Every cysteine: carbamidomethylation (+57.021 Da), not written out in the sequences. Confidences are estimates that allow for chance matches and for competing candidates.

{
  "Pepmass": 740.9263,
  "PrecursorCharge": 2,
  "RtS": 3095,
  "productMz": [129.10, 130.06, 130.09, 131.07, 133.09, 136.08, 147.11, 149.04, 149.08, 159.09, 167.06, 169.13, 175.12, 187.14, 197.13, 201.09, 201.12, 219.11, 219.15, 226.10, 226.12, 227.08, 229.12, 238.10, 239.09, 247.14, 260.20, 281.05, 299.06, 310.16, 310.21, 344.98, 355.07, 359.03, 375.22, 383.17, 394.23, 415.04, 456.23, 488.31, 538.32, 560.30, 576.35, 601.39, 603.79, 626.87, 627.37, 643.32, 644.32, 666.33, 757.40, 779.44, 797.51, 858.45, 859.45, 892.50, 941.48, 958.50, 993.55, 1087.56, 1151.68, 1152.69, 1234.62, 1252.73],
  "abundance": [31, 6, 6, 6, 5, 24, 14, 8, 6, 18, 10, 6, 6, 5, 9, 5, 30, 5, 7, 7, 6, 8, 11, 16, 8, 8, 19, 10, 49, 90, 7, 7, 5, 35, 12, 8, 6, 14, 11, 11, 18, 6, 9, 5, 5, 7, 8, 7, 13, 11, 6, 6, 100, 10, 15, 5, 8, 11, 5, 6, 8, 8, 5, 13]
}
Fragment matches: 147.11 y1 +K | 260.20 y2 +L | 375.22 y3 +D | 488.31 y4 +I | 601.39 y5 +I | 797.51 y7 +PV | 1151.68 y8 +K[+226.0776] | 576.35 y8++ | 1252.73 y9 +T | 626.87 y9++ | 229.12 b2 +DI | 993.55 b7 | 129.10 y1-H2O | 130.09 y1-NH3 | 666.33 b4-H2O | 201.12 a2 | 310.21 internal PVI | 538.32 internal PVIID | 627.37 y9++ isotope | 1152.69 y8 isotope
Best candidate: DITK[+226.0776]PVIIDLK
Estimated confidence: 0.90
Formula: C68H117N15O19S; Precursor mass error: +0.6 ppm; Organism: Drosophila melanogaster; Measured neutral mass: 1479.838 Da

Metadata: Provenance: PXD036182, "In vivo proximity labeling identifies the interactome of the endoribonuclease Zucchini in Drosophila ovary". Sample species: Drosophila melanogaster. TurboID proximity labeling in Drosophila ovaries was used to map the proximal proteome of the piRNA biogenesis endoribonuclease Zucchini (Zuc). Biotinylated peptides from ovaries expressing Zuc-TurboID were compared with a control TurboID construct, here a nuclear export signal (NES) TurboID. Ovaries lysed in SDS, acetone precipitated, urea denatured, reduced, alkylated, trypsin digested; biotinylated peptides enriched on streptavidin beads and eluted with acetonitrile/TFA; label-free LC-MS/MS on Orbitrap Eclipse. Conditions of this sample: material: ovary; extract: streptavidin-enriched biotinylated peptides. The digest was prepared with trypsin. Mass spectrometer: Orbitrap Eclipse. Fragmentation method: HCD.